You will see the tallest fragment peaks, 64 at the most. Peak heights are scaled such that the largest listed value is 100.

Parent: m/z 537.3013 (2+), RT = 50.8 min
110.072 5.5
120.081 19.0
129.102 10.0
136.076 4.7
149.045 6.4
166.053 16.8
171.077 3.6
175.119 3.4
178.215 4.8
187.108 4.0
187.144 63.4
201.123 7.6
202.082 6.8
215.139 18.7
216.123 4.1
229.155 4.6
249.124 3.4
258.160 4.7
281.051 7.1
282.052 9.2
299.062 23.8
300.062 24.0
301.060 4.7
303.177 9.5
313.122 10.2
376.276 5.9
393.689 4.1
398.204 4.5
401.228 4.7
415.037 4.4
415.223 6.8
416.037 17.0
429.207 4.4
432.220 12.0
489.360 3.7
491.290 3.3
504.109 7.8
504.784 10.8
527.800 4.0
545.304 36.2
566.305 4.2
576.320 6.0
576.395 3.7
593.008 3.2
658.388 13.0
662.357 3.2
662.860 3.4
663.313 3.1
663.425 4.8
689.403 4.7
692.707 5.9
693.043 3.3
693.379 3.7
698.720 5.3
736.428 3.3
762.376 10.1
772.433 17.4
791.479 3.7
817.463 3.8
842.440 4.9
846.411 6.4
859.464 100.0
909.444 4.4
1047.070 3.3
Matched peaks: 175.12 is y1 | 303.18 is y2 | 432.22 is y3 | 545.30 is y4 | 658.39 is y5 | 772.43 is y6 | 859.46 is y7 | 215.14 is b2 | 842.44 is y7-17 | 398.20 is b4-18 | 187.14 is a2 | 201.12 is int LS | 202.08 is int SN
Rank 1: TLSNIIEQR
P(correct): 99%
Also possible: none close
PTMs: none
Molecular formula: C45H80N14O16
Precursor mass error: +0.3 ppm
Share of listed intensity explained: 47%
Bonds covered: 7 of 8
Source protein: ATPase GET3 (GET3, O43681)
Organism: Homo sapiens

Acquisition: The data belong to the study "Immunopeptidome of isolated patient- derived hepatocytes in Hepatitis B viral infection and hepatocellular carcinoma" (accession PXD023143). Species: Homo sapiens. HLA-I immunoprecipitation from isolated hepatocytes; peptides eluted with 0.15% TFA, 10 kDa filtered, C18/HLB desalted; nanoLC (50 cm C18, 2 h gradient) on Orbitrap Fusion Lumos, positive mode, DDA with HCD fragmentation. Recorded for this sample: extract: HLA-I bound peptides (immunoprecipitation). No protease was used to prepare these peptides. Data were collected with HCD fragmentation on Orbitrap Fusion Lumos.